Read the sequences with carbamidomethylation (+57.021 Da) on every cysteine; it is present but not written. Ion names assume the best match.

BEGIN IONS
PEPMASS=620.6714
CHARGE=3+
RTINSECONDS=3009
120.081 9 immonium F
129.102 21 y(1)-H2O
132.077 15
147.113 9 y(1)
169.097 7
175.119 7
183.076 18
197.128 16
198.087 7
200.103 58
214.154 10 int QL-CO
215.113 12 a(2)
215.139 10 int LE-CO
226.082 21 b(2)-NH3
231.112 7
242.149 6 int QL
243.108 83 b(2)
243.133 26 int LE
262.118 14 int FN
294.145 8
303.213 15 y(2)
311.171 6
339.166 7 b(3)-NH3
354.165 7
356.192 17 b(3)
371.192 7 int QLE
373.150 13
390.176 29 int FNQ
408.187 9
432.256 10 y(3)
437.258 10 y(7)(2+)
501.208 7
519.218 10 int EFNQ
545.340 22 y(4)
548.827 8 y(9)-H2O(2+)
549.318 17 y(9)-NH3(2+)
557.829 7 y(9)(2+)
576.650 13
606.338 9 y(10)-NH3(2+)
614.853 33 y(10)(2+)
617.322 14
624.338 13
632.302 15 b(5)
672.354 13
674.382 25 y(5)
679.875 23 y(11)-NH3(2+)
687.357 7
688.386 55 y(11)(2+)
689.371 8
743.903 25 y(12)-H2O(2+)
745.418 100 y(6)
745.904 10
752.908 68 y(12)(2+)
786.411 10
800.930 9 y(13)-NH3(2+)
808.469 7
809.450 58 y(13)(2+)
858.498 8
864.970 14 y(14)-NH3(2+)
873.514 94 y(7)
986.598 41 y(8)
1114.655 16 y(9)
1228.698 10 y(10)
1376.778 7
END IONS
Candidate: [+43.0058]-AQLEFNQIKAEIERK
Probability correct: 99%
Theoretical neutral mass: 1858.9901 Da
Precursor mass error: +1.2 ppm
Matched intensity: 77%

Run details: The material is from Homo sapiens. Experimental condition: clinical group: histologically normal; time: fetal; material: heart; extract: basic reversed-phase peptide fractionation; method: basic reversed-phase fractionation, LTQ Orbitrap Elite; fraction: 02. Protease: trypsin. Tandem mass spectra were obtained by HCD.